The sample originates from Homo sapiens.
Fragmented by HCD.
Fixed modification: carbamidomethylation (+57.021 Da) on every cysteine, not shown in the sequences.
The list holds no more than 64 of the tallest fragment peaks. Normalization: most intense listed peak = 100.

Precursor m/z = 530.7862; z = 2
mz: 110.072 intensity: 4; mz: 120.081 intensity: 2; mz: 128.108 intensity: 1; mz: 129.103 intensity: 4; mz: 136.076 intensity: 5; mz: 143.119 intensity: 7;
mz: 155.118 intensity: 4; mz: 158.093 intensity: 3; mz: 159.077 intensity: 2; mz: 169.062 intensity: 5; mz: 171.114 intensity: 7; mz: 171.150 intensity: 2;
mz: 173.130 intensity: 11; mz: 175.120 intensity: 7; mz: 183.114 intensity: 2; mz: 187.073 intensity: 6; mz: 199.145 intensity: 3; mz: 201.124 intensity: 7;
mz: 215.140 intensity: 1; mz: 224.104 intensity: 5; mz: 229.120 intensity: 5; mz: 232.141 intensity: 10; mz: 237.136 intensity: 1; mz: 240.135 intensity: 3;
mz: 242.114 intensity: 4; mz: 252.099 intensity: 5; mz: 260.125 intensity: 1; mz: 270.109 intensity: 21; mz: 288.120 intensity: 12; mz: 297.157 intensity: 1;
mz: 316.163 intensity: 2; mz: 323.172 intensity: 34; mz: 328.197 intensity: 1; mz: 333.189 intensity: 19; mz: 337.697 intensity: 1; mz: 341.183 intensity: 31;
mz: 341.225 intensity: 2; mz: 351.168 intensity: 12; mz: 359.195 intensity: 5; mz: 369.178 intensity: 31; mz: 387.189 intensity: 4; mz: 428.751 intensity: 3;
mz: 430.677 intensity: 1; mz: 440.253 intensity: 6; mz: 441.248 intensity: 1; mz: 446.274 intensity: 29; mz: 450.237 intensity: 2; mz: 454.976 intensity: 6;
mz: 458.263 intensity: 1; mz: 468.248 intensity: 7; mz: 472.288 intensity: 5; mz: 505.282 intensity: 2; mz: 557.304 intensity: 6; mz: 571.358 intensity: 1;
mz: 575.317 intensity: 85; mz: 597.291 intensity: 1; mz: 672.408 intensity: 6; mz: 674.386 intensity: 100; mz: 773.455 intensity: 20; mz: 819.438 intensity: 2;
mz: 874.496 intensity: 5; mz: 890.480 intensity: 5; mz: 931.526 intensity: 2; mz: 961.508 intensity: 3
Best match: EGTVVELTGR (confidence 0.99)
Formula: C44H77N13O17 | Theoretical neutral mass: 1059.5560 Da | Source protein: Alpha-2-macroglobulin (A2M, P01023) | Residues: 329-338 | Taxon: Homo sapiens
Annotation:
158.093	y1-NH3
159.077	a2
169.062	b2-H2O
171.150	int. VV-CO
173.130	int. TV-CO
175.120	y1
183.114	int. TV-H2O
187.073	b2
199.145	int. VV
201.124	int. TV
215.140	int. LT
229.120	int. VE
232.141	y2
260.125	a3
270.109	b3-H2O
288.120	b3
316.163	y3-NH3
333.189	y3
337.697	y6^2+
359.195	a4
369.178	b4-H2O
387.189	b4
428.751	y8-H2O^2+
446.274	y4
468.248	b5-H2O
557.304	y5-H2O
575.317	y5
597.291	b6-H2O
674.386	y6
773.455	y7
874.496	y8
931.526	y9